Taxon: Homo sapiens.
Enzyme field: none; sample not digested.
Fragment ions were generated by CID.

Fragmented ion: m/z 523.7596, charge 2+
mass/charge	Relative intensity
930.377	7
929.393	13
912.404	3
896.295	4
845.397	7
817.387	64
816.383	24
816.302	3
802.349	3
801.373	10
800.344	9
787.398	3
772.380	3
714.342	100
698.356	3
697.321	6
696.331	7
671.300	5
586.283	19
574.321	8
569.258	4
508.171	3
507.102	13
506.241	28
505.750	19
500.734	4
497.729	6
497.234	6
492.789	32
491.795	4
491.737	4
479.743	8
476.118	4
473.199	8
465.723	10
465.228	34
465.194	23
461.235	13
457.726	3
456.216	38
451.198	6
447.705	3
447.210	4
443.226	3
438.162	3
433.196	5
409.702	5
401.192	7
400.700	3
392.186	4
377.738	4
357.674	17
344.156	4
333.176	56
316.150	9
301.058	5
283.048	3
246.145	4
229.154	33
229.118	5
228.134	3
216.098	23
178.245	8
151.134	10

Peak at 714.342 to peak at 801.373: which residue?
The separation is 87.031, consistent with serine (S) at residue mass 87.032.

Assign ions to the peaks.
714.34 is b6, 333.18 is y3, 586.28 is b5, 461.24 is y4, 801.37 is b7, 316.15 is y3-NH3, 574.32 is y5, 473.20 is b4, 696.33 is b6-H2O, 697.32 is b6-NH3, 229.12 is y2-NH3, 344.16 is b3, 569.26 is b5-NH3, 246.15 is y2, 772.38 is y7-H2O, 912.40 is b8-NH3, 228.13 is y2-H2O, 443.23 is y4-H2O

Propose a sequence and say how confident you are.
#1 QQSELQSQV (prob. 0.99)

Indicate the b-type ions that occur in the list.
b3, b4, b5, b6 and b7.